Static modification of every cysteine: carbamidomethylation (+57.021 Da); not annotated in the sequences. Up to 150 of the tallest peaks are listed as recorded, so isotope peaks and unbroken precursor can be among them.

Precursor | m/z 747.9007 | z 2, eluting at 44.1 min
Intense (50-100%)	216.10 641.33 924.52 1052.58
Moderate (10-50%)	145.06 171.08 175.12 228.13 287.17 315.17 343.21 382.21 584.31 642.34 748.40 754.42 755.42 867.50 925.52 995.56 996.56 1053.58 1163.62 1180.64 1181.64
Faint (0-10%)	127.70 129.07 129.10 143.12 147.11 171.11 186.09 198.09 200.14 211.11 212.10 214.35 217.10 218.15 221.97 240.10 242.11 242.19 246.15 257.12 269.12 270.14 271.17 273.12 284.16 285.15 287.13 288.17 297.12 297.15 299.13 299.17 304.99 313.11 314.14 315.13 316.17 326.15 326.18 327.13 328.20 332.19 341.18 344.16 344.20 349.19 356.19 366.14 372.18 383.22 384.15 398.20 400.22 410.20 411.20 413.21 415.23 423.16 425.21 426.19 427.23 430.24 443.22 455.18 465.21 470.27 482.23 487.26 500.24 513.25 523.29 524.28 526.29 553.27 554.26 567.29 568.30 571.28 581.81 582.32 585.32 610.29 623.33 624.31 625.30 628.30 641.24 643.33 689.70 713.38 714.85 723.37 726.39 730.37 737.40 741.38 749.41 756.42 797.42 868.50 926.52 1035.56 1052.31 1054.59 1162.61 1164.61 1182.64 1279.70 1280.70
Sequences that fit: {"SGAVQGAGLLGPGSPAR": "almost certain, 99%"}
Mods: none; Chemical formula: C63H107N21O21; Calculated mass: 1493.7950 Da; Precursor error: -5.5 ppm; Intensity explained: 82%; From protein: SLAIN motif-containing protein 2 (Slain2, Q8CI08); Protein positions: 35-51; Species: Mus musculus; Measured neutral mass: 1493.787 Da; Residues whose order the peaks leave open: S1-G2
Labelled peaks: b3 = 216.10, y12 = 1052.58, y7 = 641.33, y10 = 924.52, y13 = 1180.64, y8 = 754.42, y12 iso1 = 1053.58, y6 = 584.31, b2 = 145.06, y13 iso1 = 1181.64, a4 = 287.17, b4 = 315.17, y7 iso1 = 642.34, y3 = 343.21, y10 iso1 = 925.52, y11 = 995.56, y8 iso1 = 755.42, int. VQ = 228.13, y13-NH3 = 1163.62, y9 = 867.50, y11 iso1 = 996.56, y1 = 175.12, int. PGSPA = 410.20, y6 iso1 = 585.32, y12 iso2 = 1054.59, int. AV-CO = 143.12, b5 = 443.22, y13-H2O 2+ = 581.81, b3 iso1 = 217.10, int. QG = 186.09, y4 = 430.24, y13-NH3 iso1 = 1164.61, b5-H2O = 425.21, y7-NH3 = 624.31, y9 iso1 = 868.50, int. AVQ = 299.17, y13 iso2 = 1182.64, int. AV = 171.11, int. QGA = 257.12, y3-NH3 = 326.18, int. PGSPA iso1 = 411.20, b5-NH3 = 426.19, y10 iso2 = 926.52, y6-NH3 = 567.29, b9 = 741.38, int. GAVQ = 356.19, int. GPGS = 299.13, b8-H2O = 610.29, b6-H2O = 482.23, y14 = 1279.70, b8 = 628.30, b7 = 571.28, a5 = 415.23, y7-H2O = 623.33, b6 = 500.24, b3-H2O = 198.09, b7-H2O = 553.27, b4 iso1 = 316.17, a4 iso1 = 288.17, b4-H2O = 297.15, y8 iso2 = 756.42, y12-NH3 = 1035.56, y14 iso1 = 1280.70, int. PGS = 242.11, b9-H2O = 723.37, y5 = 487.26, int. GA = 129.07, y4-NH3 = 413.21, int. QGAG = 314.14, y2 = 246.15, int. GPG = 212.10, int. VQ-CO = 200.14

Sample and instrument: Taxon: Mus musculus. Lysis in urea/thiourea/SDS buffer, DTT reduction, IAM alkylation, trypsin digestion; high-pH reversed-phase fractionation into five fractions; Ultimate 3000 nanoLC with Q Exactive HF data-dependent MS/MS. Conditions of this sample: material: male germ cells; fraction: fraction 4. The protease used was trypsin. For these measurements the instrument was Q Exactive HF and fragmentation was done by HCD.